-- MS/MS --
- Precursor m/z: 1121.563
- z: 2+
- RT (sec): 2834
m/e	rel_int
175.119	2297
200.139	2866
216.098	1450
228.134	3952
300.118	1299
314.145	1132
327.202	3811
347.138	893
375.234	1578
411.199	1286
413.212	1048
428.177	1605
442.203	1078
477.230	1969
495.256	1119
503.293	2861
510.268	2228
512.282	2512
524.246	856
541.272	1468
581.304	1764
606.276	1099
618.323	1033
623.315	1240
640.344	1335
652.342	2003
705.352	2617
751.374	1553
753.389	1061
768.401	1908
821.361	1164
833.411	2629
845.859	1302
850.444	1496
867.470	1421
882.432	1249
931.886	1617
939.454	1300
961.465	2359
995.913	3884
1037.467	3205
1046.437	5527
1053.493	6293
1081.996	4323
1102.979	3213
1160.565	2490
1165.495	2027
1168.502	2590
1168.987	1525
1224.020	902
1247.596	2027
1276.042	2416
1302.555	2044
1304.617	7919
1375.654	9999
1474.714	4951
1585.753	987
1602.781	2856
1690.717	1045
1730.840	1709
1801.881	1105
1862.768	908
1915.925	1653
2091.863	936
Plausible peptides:
1. NLVNAQQVAGSAQQQSDQSIR: 0.99
Modifications: none
Chemical formula: C90H152N32O35
Calculated monoisotopic mass: 2241.1098 Da
Explained intensity: 55%
Cleavages seen: 17 of 20
Source protein: Terminal uridylyltransferase 4 (Tut4, B2RX14)
Protein's organism: Mus musculus
Neutral mass: 2241.111 Da
Order not fixed by the main ion series: N1-L2, A12-Q13, S19-I20
Fragment matches: 175.119 (y1), 200.139 (a2), 216.098 (internal-QS), 228.134 (b2), 314.145 (internal-NAQ), 327.202 (b3), 375.234 (y3), 413.212 (internal-VNAQ), 442.203 (internal-NAQQ), 495.256 (b5-NH3), 503.293 (y4), 512.282 (b5), 618.323 (y5), 623.315 (b6-NH3), 640.344 (b6), 705.352 (y6), 751.374 (b7-NH3), 768.401 (b7), 833.411 (y7), 850.444 (b8-NH3), 867.470 (b8), 961.465 (y8), 1160.565 (y10), 1247.596 (y11), 1304.617 (y12), 1375.654 (y13), 1474.714 (y14), 1585.753 (y15-NH3), 1602.781 (y15), 1730.840 (y16), 1801.881 (y17), 1915.925 (y18)

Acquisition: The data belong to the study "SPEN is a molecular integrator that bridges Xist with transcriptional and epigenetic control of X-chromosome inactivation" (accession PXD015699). The origin of the sample is Mus musculus. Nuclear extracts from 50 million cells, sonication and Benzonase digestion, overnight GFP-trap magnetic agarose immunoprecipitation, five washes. Sample conditions: material: nuclear extract; extract: GFP-trap immunoprecipitate. Enzymatic digestion was performed using trypsin. Acquisition: HCD on Q Exactive HF-X.